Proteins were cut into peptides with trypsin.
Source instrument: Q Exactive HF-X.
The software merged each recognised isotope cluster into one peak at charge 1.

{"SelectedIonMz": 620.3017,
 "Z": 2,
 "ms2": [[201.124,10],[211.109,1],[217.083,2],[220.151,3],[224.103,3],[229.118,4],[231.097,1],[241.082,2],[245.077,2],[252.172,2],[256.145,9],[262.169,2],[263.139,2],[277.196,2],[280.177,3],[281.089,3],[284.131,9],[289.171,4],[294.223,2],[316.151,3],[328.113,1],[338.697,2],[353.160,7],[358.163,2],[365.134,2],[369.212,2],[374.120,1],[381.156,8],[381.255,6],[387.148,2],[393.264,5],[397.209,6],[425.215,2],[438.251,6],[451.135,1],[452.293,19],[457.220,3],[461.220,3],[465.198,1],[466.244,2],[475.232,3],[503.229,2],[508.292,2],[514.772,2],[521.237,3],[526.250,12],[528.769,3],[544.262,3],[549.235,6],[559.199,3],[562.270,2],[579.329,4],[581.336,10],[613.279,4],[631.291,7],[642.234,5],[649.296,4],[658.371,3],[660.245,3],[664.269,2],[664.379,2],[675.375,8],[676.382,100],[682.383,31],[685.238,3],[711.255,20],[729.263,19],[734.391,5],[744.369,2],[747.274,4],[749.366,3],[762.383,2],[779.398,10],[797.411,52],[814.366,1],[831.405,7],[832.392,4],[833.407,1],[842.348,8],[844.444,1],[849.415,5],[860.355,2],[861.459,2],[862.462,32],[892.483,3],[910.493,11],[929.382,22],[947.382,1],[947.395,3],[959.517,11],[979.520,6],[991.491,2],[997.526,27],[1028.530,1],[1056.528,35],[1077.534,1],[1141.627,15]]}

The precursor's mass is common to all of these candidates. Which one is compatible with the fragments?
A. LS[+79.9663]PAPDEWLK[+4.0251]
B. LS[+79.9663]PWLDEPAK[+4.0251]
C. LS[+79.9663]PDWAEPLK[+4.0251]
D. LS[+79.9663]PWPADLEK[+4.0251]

D, peptide LS[+79.9663]PWPADLEK[+4.0251]. Counting the matched b and y ions gives 3 for A, 5 for B, 3 for C and 9 for D.

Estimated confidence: near certain
Fragment annotation: 262.169 = y2-H2O | 280.177 = y2 | 281.089 = b2 | 338.697 = y6 2+ | 358.163 = int DLE | 393.264 = y3 | 397.209 = int PADL | 451.135 = int S[+79.9663]PW | 466.244 = b4-H3PO4 | 508.292 = y4 | 514.772 = y9-H3PO4 2+ | 526.250 = int PADLE | 579.329 = y5 | 658.371 = y6-H2O | 676.382 = y6 | 749.366 = b7-H3PO4 | 844.444 = y7-H2O | 862.462 = y7 | 959.517 = y8 | 991.491 = b9-H3PO4 | 1028.530 = y9-H3PO4